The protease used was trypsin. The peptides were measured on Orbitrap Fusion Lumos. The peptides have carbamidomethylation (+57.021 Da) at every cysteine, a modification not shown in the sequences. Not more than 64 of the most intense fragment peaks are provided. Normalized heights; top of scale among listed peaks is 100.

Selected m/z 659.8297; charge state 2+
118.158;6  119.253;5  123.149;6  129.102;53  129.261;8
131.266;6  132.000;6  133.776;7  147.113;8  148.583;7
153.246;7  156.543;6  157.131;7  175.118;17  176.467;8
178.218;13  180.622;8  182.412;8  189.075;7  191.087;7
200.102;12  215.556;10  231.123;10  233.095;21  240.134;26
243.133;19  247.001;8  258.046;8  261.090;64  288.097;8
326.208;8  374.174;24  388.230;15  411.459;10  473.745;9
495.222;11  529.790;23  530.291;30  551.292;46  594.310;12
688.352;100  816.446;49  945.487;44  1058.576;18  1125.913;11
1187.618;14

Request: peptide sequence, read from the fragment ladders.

The precursor at m/z 659.8297 with charge 2+ has a neutral mass of 1317.645 Da.

Beginning at water plus a proton (19.018), read the y ions from the C-terminus:
y1 175.118: +156.100 = R
y3 388.230: +213.112 = possibly G + R, or N + V (order not shown)
y4 551.292: +163.062 = Y
y5 688.352: +137.060 = H
y6 816.446: +128.094 = K
y7 945.487: +129.041 = E
y8 1058.576: +113.089 = L/I
y9 1187.618: +129.042 = E
Last y ion to MH+: 131.03 = M

The b-ion series, read from the N-terminus, with a start of 1.007 (one proton):
b2 261.090: +260.083 = possibly E + M (order not shown)
b3 374.174: +113.084 = L/I

Combined: MELEKHY(213.112 Da)R. These steps give only the mass of each gap. L stands for leucine or isoleucine, which have the same mass.

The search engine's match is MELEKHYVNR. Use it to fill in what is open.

The gap of 213.112 is VN, calculated 213.111.
The whole peptide comes to 1317.650 Da, against 1317.645 measured.

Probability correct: 99%
Assignments:
* 175.118 = y1+
* 388.230 = y3+
* 551.292 = y4+
* 688.352 = y5+
* 816.446 = y6+
* 945.487 = y7+
* 1058.576 = y8+
* 529.790 = y8++
* 1187.618 = y9+
* 594.310 = y9++
* 261.090 = b2+
* 374.174 = b3+
* 233.095 = a2+
* 243.133 = internal EL